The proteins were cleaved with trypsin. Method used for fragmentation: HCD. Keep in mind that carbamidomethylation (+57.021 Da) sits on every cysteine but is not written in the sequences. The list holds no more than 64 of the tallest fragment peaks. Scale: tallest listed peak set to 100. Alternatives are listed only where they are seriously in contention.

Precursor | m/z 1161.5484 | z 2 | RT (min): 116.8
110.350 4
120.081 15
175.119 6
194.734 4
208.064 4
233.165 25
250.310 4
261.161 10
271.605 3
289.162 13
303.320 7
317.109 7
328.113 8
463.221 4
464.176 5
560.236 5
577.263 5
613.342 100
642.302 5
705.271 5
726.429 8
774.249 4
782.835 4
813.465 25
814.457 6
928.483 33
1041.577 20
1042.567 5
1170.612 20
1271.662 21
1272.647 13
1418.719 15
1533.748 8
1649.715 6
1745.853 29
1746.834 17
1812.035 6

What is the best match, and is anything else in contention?
FISDNPDDFTEIDSLPNINR
Posterior probability: 99%

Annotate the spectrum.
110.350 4 ?
120.081 15 imm. F
175.119 6 y1
194.734 4 ?
208.064 4 ?
233.165 25 a2
250.310 4 ?
261.161 10 b2
271.605 3 ?
289.162 13 y2
303.320 7 ?
317.109 7 SDN internal
328.113 8 PDD internal
463.221 4 b4
464.176 5 ?
560.236 5 b5-NH3
577.263 5 b5
613.342 100 y5
642.302 5 ?
705.271 5 PDDFTE internal
726.429 8 y6
774.249 4 ?
782.835 4 ?
813.465 25 y7
814.457 6 ?
928.483 33 y8
1041.577 20 y9
1042.567 5 ?
1170.612 20 y10
1271.662 21 y11
1272.647 13 ?
1418.719 15 y12
1533.748 8 y13
1649.715 6 ?
1745.853 29 y15
1746.834 17 ?
1812.035 6 ?

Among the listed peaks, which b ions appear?
b2, b4 and b5.

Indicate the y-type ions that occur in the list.
y1, y2, y5, y6, y7, y8, y9, y10, y11, y12, y13 and y15.

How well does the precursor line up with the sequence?
Taking 1161.5479 as the calculated m/z, the error equals +0.5 ppm.

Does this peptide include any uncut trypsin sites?
Count: 0.